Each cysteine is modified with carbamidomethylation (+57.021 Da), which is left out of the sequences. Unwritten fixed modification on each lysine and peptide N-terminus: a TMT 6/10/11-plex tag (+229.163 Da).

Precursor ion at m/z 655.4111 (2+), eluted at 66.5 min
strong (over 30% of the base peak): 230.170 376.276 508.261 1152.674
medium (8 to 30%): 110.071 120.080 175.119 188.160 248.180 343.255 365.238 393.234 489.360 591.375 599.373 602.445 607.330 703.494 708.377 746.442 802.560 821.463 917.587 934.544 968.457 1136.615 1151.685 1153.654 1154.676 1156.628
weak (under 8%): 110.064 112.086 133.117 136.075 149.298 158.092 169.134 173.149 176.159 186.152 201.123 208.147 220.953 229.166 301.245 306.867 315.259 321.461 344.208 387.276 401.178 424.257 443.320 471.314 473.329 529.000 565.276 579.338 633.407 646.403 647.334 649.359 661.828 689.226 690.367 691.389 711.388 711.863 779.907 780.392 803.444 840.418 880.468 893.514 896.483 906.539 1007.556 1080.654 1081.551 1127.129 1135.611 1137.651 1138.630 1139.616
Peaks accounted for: 376.276 -> y1, 489.360 -> y2, 602.445 -> y3, 703.494 -> y4, 802.560 -> y5, 917.587 -> y6, 393.234 -> b1, 508.261 -> b2, 607.330 -> b3, 708.377 -> b4, 821.463 -> b5, 934.544 -> b6, 690.367 -> b4-H2O, 803.444 -> b5-H2O, 365.238 -> a1, 579.338 -> a3, 646.403 -> parent-H2O²⁺, 136.075 -> imm(Y), 230.170 -> tag ion
Match: YDVTLLK
Posterior probability: 99%
Modified residues: only the fixed ones
Formula: C56[13C]8H106N10[15N]2O16
Theoretical neutral mass: 1308.8059 Da
Mass error: +1.3 ppm
Explained intensity: 49%
Backbone bonds with an ion: 6 of 6
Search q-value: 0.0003
Protein: UDP-glucose:glycoprotein glucosyltransferase 1 (Uggt2, E9Q4X2)
Protein positions: 931-937
Residues whose order the peaks leave open: none
Probably mixed in: LQQFFNER [z=2] - 175.119 -> y1, 471.314 -> b2, 565.276 -> y4, 599.373 -> b3, 746.442 -> b4, 893.514 -> b5, 968.457 -> y7, 1007.556 -> b6

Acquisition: Species in the dataset: Homo sapiens and Mus musculus. Sample conditions: method: TMT isobaric labelling, high pH reversed-phase fractionation, nanoLC-MS/MS DDA; fraction: fraction 3. The proteins underwent trypsin digestion. Fragmentation mode: HCD.